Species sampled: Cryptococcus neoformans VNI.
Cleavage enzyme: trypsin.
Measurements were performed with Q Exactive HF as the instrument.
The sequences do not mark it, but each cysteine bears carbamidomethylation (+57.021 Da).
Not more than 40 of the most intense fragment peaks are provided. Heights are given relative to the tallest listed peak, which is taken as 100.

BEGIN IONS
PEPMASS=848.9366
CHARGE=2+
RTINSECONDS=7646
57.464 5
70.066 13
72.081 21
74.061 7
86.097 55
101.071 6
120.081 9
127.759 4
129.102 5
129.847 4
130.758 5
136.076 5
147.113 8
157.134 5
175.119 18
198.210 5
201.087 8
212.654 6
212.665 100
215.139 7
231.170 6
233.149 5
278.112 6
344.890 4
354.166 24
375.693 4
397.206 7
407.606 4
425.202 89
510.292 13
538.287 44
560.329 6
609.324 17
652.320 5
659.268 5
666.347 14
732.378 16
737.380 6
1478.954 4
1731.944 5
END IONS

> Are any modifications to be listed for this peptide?
Yes, the peptide bears cyclisation to pyroglutamate on the N-terminus.

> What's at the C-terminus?
Arginine, i.e. R.

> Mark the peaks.
86.097: imm. L/I
101.071: imm. Q
175.119: y1
201.087: EA internal
354.166: b3
397.206: a4
425.202: b4
510.292: a5
538.287: b5
560.329: y4
609.324: b6
666.347: b7
732.378: y6
737.380: b8

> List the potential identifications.
(-17.03)-QLEAIAGAIDGDAWKR - 0.99

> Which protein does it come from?
Triosephosphate isomerase (CNAG_02035, J9VT31), residues 145 to 160.